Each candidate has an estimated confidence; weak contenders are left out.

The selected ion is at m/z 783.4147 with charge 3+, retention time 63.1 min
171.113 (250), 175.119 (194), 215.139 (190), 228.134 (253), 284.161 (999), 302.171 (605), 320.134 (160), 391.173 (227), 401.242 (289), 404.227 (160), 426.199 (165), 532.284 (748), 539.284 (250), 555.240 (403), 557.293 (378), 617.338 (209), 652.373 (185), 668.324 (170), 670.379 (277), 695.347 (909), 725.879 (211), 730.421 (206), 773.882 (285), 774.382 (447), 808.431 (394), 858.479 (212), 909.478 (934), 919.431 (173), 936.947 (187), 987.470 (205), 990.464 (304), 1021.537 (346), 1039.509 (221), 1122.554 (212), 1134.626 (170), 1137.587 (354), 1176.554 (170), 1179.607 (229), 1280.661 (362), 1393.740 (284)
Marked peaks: 175.12 y1 +R; 404.23 y4 +TAG; 532.28 y6 +GA; 695.35 y7 +Y; 808.43 y8 +L; 909.48 y9 +T; 1179.61 y12 +GNV; 1280.66 y13 +T; 1393.74 y14 +I; 302.17 b3 +STI; 401.24 b4 +V; 284.16 b3-H2O; 215.14 internal TI; 555.24 internal PEDNV; 668.32 internal PEDNVI
Plausible peptides:
  STIVPEDNVITGNVTLYGATAGR: 0.90
Mods: none | Chemical formula: C101H166N28O36 | Calculated monoisotopic mass: 2347.2020 Da | Mass error: +8.6 ppm | Explained intensity: 53% | Cleavages seen: 11 of 22 | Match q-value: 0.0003 | Residues whose order the peaks leave open: S1-I3, P5-V9, G12-V14, G18-A19, T20-G22

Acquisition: Sample source (organism): Maribacter sp. MAR_2009_72. Conditions of this sample: strain: MAR_2009_72 (DSM 29384); material: cells; medium: HaHa_100V with 0.3 g/L casamino acids; treatment: galactose; dose: 2 g/L; time: harvest at OD600 0.25. Proteins were proteolysed with trypsin. The fragmentation method was HCD, and the measurements were made on Q Exactive HF.